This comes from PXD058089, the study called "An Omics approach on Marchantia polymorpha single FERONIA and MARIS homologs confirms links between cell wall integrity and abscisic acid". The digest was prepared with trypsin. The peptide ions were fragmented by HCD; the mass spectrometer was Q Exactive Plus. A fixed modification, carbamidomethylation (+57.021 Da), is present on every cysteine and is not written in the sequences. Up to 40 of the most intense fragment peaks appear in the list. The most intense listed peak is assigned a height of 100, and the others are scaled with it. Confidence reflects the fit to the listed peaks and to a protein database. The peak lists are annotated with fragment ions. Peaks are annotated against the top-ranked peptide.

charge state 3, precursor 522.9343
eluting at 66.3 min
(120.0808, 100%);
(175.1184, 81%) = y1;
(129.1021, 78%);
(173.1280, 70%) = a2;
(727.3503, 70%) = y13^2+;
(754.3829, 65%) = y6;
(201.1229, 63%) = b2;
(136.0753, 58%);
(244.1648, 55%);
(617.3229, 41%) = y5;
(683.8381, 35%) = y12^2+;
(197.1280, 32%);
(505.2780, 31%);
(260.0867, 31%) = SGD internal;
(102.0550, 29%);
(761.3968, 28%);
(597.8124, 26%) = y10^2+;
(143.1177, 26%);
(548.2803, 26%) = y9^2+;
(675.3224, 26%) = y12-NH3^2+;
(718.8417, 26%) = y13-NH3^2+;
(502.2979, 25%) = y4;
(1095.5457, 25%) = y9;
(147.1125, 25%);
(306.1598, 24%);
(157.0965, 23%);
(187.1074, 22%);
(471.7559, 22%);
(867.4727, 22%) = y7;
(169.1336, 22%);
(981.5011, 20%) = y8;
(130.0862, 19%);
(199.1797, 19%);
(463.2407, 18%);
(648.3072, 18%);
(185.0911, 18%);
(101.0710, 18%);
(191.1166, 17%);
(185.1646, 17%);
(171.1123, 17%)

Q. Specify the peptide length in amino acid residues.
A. A total of 14 residues.

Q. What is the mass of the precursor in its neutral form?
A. The m/z less the proton mass (1.00728), all multiplied by 3, is 1565.781 Da.

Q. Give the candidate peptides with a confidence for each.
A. LSGDVNNLHDLVDR [very strong, 99%]

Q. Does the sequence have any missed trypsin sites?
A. No missed cleavages.

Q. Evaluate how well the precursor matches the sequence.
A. Taking 522.9339 as the calculated m/z, the error equals +0.8 ppm.